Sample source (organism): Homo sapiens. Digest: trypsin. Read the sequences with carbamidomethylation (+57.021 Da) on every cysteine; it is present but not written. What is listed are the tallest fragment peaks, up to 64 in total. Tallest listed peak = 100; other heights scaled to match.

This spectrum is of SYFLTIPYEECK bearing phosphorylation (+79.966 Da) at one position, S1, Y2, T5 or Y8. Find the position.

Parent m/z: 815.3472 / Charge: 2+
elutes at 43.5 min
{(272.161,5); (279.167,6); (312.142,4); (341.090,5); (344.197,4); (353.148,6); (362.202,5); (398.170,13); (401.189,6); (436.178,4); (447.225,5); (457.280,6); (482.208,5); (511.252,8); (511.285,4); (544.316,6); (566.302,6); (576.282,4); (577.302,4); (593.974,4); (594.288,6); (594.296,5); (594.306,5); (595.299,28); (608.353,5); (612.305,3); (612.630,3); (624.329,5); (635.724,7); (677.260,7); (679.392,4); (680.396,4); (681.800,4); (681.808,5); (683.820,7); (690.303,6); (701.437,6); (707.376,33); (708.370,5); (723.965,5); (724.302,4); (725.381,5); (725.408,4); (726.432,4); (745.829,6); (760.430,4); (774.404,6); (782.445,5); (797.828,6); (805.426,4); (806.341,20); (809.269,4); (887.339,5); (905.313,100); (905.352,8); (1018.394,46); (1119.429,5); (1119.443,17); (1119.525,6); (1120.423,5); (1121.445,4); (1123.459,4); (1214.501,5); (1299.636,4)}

The peptide is SYFLTIPY[Phospho]EECK; the site is Y8. Modification at Y8 explains b6 at 725.381, y6 at 905.313 and y7 at 1018.394; modification at T5 does not. ion(s): y6 at 905.313, y7 at 1018.394 and y8 at 1119.443 | fits: Y8 | does not fit: Y2. There is a fit between y6 at 905.313, y7 at 1018.394 and y8 at 1119.443 and Y8, and none between y6 at 905.313, y7 at 1018.394 and y8 at 1119.443 and S1.

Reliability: near certain, 99%
Peak assignments: y6 (905.31); y7 (1018.39); b6-H2O (707.38); precursor-H2O(2+) (806.34); y8 (1119.44); b3 (398.17); b4 (511.25); y10(2+) (690.30); internal-PY[Phospho] (341.09); b5-H2O (594.30); b6 (725.38); y9-H2O (1214.50); y3 (436.18); y10-NH3(2+) (681.80); b5 (612.31)